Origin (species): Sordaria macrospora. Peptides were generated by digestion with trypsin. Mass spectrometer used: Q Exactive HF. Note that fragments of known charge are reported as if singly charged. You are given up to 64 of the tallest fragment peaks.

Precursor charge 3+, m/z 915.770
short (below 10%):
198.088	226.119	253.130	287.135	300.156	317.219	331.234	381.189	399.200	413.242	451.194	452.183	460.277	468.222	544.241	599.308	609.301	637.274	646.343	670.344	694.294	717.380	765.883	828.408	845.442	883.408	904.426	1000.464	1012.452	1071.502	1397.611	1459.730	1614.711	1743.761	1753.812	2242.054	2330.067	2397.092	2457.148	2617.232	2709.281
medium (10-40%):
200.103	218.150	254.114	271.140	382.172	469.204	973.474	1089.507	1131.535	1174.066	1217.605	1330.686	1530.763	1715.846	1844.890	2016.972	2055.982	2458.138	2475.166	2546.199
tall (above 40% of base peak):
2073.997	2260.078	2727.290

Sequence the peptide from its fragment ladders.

In neutral form, the 3+ precursor at m/z 915.770 has a mass of 2744.288 Da.

Series: y; read from: C-terminus; start: water plus a proton (19.018):
y2 218.150: +199.132 = a gap consistent with A + K
y3 331.234: +113.084 = L/I
y4 460.277: +129.043 = E
y ion 646.343: +186.066 = a gap consistent with W, or A + D, or E + G
y ion 717.380: +71.037 = A
y ion 845.442: +128.062 = Q
y ion 1089.507: +244.065 = a gap consistent with D + E
y ion 1217.605: +128.098 = K
y ion 1330.686: +113.081 = L/I
y ion 1459.730: +129.044 = E
y ion 1530.763: +71.033 = A
y ion 1715.846: +185.083 = a gap consistent with A + N, or G + Q
y ion 1844.890: +129.044 = E
y ion 2016.972: +172.082 = a gap consistent with A + T
y ion 2073.997: +57.025 = G
y ion 2260.078: +186.081 = W
y ion 2475.166: +215.088 = a gap consistent with N + T, or Q + S
y ion 2546.199: +71.033 = A
y ion 2617.232: +71.033 = A
From the final y ion to the full peptide (MH+): 128.06 = Q

Series: b; read from: N-terminus; start: a proton (1.007):
b2 200.103: +199.096 = a gap consistent with A + Q
b3 271.140: +71.037 = A
b4 399.200: +128.060 = Q

Across the two ladders, b 399.200 to the complement of y 2260.078: 87.02 = S

These singly charged ions give only part of the sequence: QAAQSWG[172.082 Da]E[185.083 Da]AELK[244.065 Da]QA[186.066 Da]EL[199.132 Da]. L = Leu or Ile.

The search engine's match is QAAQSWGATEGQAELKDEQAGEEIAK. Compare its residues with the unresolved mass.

172.082 = AT (calculated 172.085)
185.083 = GQ (calculated 185.080)
244.065 = DE (calculated 244.070)
186.066 = GE (calculated 186.064)
199.132 = AK (calculated 199.132)
Whole peptide: calculated 2744.289 Da, measured 2744.288.

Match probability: 99%
Fragment annotation:
  200.103 b(2)+
  218.150 y(2)+
  253.130 b(3)-H2O+
  254.114 b(3)-NH3+
  271.140 b(3)+
  287.135 internal-AQS
  331.234 y(3)+
  381.189 b(4)-H2O+
  382.172 b(4)-NH3+
  399.200 b(4)+
  460.277 y(4)+
  468.222 b(5)-H2O+
  469.204 b(5)-NH3+
  609.301 y(11)++
  646.343 y(6)+
  717.380 y(7)+
  765.883 y(14)++
  828.408 y(8)-NH3+
  845.442 y(8)+
  883.408 b(9)-H2O+
  973.474 y(18)++
  1012.452 b(10)-H2O+
  1071.502 y(10)-H2O+
  1089.507 y(10)+
  1174.066 y(22)++
  1217.605 y(11)+
  1330.686 y(12)+
  1397.611 b(14)-H2O+
  1459.730 y(13)+
  1530.763 y(14)+
  1715.846 y(16)+
  1753.812 b(17)-H2O+
  1844.890 y(17)+
  2016.972 y(19)+
  2055.982 y(20)-H2O+
  2073.997 y(20)+
  2242.054 y(21)-H2O+
  2260.078 y(21)+
  2330.067 y(22)-NH3+
  2457.148 y(23)-H2O+
  2458.138 y(23)-NH3+
  2475.166 y(23)+
  2546.199 y(24)+
  2617.232 y(25)+